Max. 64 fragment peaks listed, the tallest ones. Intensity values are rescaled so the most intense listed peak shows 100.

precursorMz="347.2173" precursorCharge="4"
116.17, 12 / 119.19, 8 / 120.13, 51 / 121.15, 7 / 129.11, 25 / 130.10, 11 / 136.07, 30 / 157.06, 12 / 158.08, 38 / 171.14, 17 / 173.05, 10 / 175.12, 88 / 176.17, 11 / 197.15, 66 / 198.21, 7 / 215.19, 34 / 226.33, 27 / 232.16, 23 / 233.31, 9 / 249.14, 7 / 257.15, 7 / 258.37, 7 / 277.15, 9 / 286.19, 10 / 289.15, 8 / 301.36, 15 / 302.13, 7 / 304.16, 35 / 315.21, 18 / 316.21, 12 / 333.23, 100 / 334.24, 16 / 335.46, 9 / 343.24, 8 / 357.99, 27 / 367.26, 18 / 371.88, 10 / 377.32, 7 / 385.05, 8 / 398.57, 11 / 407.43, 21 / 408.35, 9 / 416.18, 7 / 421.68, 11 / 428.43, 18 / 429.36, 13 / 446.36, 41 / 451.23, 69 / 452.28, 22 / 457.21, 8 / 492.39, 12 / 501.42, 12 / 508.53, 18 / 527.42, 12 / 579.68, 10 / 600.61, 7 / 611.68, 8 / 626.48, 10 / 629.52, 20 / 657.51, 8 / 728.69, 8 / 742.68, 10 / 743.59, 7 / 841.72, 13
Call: IKKGDTVVVLTGR (99%)
Matched intensity: 30% | Cleavages seen: 5 of 12 | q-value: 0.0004 | Organism: Methylorubrum extorquens
Fragment matches:
158.08,y1-17
175.12,y1
215.19,b6^3 or y2-17
232.16,y2
315.21,y3-18
333.23,y3
371.88,b7^2
446.36,y4
527.42,b10^2 or y5-18

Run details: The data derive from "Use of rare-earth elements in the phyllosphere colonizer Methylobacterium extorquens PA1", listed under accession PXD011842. Sample origin: Methylorubrum extorquens PA1. Conditions of this sample: strain: PA1; material: bacterial cells. Protein cleavage by trypsin. The peptide ions were fragmented by HCD; the mass spectrometer was Orbitrap Fusion. The fragment scans are low resolution (about ±0.5 m/z).